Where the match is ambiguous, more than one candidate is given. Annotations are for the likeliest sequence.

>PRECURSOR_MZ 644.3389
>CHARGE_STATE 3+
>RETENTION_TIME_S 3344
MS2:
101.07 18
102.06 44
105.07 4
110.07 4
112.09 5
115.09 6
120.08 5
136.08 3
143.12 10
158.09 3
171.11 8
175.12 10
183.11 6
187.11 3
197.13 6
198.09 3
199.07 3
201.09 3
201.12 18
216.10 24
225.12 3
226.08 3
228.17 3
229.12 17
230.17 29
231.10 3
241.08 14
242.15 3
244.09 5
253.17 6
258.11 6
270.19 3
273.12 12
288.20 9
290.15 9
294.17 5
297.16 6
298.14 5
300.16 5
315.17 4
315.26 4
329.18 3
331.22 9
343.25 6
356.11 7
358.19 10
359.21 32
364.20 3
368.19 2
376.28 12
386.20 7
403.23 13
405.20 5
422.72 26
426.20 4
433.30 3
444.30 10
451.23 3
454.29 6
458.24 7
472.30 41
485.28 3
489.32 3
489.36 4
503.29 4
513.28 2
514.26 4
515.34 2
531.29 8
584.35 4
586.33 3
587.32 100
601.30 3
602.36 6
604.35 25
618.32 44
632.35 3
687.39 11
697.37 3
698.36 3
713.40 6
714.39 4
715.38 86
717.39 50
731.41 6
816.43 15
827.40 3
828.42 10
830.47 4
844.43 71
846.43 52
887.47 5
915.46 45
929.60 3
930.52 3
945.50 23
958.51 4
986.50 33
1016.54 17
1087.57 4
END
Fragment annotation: 587.32: b3+, 715.38: b4+, 844.43: b5+, 846.43: y7+, 717.39: y6+, 915.46: b6+, 102.06: imm. E, 618.32: y5+, 472.30: b2+, 986.50: b7+, 359.21: b1+, 230.17: whole tag, 216.10: internal SQ, 945.50: y8+, 201.12: internal ID-CO, 101.07: imm. Q, 1016.54: y9+, 229.12: internal ID, 816.43: a5+, 403.23: y3+, 273.12: y2-NH3+, 687.39: a4+, 143.12: internal AV-CO, 444.30: a2+, 828.42: y7-H2O+, 290.15: y2+, 331.22: a1+, 531.29: y4+, 171.11: internal AV, 386.20: y3-NH3+, 454.29: b2-H2O+, 258.11: internal QE, 297.16: internal VSQ-H2O, 244.09: internal DQ, 887.47: a6+, 112.09: imm. R-NH3, 300.16: internal AVE, 958.51: a7+, 315.17: internal VSQ, 1087.57: y10+, 514.26: y4-NH3+, 827.40: b5-NH3+, 242.15: internal QL, 485.28: internal SQLR, 697.37: b4-H2O+, 698.36: b4-NH3+, 201.09: internal EA, 270.19: internal LR, 329.18: internal SQL, 198.09: internal SQ-H2O, 187.11: internal VS, 601.30: y5-NH3+, 513.28: y4-H2O+
Candidate peptides:
  [+229.1629]-EIDQEAAVEVSQLRD: firm
Modified residues: a TMT 6/10/11-plex tag on the N-terminus
Formula: C78[13C]4H136N21[15N]O31
Monoisotopic mass: 1929.9846 Da
Explained intensity: 78%
Bonds covered: 13 of 14
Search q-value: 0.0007
Protein match: Cytochrome b-c1 complex subunit Rieske, mitochondrial (Uqcrfs1, Q9CR68)
Residues: 183-197
Species: Mus musculus
Neutral mass: 1929.995 Da
Residues the ladder does not order: R14-D15

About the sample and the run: Origin (species): Mus musculus. The sample: material: skeletal muscle. Digestion of the proteins employed trypsin. Tandem mass spectra were obtained on Q Exactive HF.